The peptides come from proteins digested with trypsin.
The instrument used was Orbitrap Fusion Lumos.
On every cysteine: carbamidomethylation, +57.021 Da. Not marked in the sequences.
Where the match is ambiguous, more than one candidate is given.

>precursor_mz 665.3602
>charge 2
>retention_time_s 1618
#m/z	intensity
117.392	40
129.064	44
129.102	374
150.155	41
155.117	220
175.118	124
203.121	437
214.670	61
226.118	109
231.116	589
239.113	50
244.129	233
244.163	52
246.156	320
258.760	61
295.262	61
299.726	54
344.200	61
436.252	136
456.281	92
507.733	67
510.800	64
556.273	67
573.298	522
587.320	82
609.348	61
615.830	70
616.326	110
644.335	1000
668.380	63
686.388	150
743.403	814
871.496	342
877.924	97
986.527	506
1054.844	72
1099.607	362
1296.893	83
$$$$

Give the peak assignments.
175.12: y1
246.16: y2
573.30: y5
644.34: y6
743.40: y7
871.50: y8
436.25: y8++
986.53: y9
1099.61: y10
615.83: y11++
231.12: b2
344.20: b3
587.32: b5
686.39: b6
556.27: y5-NH3
668.38: b6-H2O
203.12: a2
244.13: internal-DK
456.28: internal-IDKV

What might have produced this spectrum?
VMIDKVAPTEAR
Conf.: 0.99

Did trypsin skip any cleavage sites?
It contains 1, located after K5.